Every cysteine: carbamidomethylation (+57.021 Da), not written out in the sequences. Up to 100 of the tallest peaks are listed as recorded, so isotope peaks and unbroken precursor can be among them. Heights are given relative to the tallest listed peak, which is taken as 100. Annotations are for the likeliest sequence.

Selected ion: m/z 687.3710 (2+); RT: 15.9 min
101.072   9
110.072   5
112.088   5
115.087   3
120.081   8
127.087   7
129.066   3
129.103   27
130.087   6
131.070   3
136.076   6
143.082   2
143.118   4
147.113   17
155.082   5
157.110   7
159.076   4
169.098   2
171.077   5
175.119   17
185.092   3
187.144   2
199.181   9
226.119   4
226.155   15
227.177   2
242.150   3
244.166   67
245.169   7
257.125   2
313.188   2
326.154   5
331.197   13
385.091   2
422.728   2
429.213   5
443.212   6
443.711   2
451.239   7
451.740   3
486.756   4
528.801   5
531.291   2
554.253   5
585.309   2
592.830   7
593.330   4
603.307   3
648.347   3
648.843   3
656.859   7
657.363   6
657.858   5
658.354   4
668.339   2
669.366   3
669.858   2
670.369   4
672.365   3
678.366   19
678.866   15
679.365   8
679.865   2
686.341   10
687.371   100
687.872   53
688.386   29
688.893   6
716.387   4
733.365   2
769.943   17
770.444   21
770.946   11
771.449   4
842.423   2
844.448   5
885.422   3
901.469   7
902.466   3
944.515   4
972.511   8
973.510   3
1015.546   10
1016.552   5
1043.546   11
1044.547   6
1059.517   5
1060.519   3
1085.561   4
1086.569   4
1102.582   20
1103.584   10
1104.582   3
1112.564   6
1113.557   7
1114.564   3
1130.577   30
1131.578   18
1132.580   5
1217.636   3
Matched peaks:
101.072,Q immonium
112.088,R-17 immonium
115.087,internal-AA-28
129.066,internal-GA
129.103,y1-18
130.087,y1-17
136.076,Y immonium
143.082,internal-AA
147.113,y1
159.076,internal-AS
185.092,internal-SP
226.155,y2-18
242.150,internal-IQ
244.166,y2
245.169,y2 iso1
257.125,internal-QGA
313.188,y3-18
331.197,y3
422.728,b6^2
451.239,b7^2
451.740,b7^2 iso1
486.756,b8^2
603.307,b4
678.366,parent-18^2
678.866,parent-18^2 iso1
679.365,parent-18^2 iso2
679.865,parent-18^2 iso3
687.371,parent^2
687.872,parent^2 iso1
716.387,b5
844.448,b6
901.469,b7
902.466,b7 iso1
944.515,a8
972.511,b8
973.510,b8 iso1
1015.546,a9
1016.552,a9 iso1
1043.546,b9
1044.547,b9 iso1
1102.582,a10
1103.584,a10 iso1
1104.582,a10 iso2
1112.564,b10-18
1113.557,b10-17
1114.564,b10-17 iso1
1130.577,b10
1131.578,b10 iso1
1132.580,b10 iso2
1217.636,y11
Peptide: RPWYIQGAASPK
Probability correct: 99%
Modifications: none; Share of listed intensity explained: 67%; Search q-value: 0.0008; Order not shown by the fragments: P2-Y4

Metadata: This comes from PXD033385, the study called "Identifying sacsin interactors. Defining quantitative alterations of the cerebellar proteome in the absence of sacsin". The study's record names Homo sapiens and Mus musculus. The sample: strain: SH-SY5Y; material: SH-SY5Y cells differentiated into neurons; genotype: wild type; treatment: anti-sacsin immunoprecipitation; extract: sacsin immunoprecipitation eluate; method: Q Exactive HF. The peptides come from proteins digested with trypsin. Frag. method: HCD.